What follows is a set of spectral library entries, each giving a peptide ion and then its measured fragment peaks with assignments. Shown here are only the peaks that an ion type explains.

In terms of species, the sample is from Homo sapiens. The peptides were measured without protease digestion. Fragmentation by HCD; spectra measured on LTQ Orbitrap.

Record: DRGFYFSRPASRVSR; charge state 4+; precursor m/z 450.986
112.087	10	imm. R-NH3
120.080	78	imm. F
136.075	81	imm. Y
175.118	15	y1+
255.108	11	b2-NH3+
262.150	11	y2+
361.218	13	y3+
378.210	9	y7-NH3++
386.724	60	y7++
422.229	100	y14++++
422.479	86	y14++++ 13C
442.573	12	y11+++
446.483	24	precursor-H2O++++
446.732	40	precursor-NH3++++
446.982	30	precursor-NH3++++ 13C
448.227	21	a4+
456.261	10	y8-NH3++
476.224	54	b4+
480.907	10	b12+++
491.595	8	y12+++
499.777	86	y9-NH3++
510.602	68	y13+++
515.246	9	b8++
573.311	59	y10-NH3++
611.292	20	a5+
639.287	49	b5+
654.842	15	y11-NH3++
755.414	15	y7-NH3+
Confidence: almost certain

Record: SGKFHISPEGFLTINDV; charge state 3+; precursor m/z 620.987
110.071	70	imm. H
118.086	22	y1+
120.080	100	imm. F
233.112	39	y2+
284.123	24	int. PEG
347.154	14	y3+
520.761	18	b10++
557.283	19	b5+
594.294	50	b11++
642.367	20	a6+
650.835	14	b12++
670.363	28	b6+
692.353	31	b13-H2O++
701.356	18	b13++
757.396	27	b7+
1040.513	21	b10+
1187.581	34	b11+
Confidence: almost certain

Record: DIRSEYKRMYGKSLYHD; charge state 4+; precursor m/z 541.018
110.071	71	imm. H
134.044	15	y1+
136.075	81	imm. Y
186.123	15	int. GK
201.123	41	a2+
253.093	11	y2-H2O+
271.103	100	y2+
301.128	29	int. YH
414.213	9	int. LYH
434.166	64	y3+
486.266	13	int. IRSE
509.928	49	b12+++
512.260	46	y16++++
512.510	62	y16++++ 13C
520.925	13	y12+++
521.259	15	y12+++ 13C
524.779	11	b8++
536.514	16	precursor-H2O++++
536.763	32	precursor-NH3++++
537.013	24	precursor-NH3++++ 13C
538.938	17	b13+++
547.250	28	y4+
573.298	10	a5+
601.293	45	b5+
634.281	68	y5+
671.832	11	b10++
676.674	8	b16+++
677.007	12	b16+++ 13C
700.342	56	b11++
764.390	44	b12++
Confidence: almost certain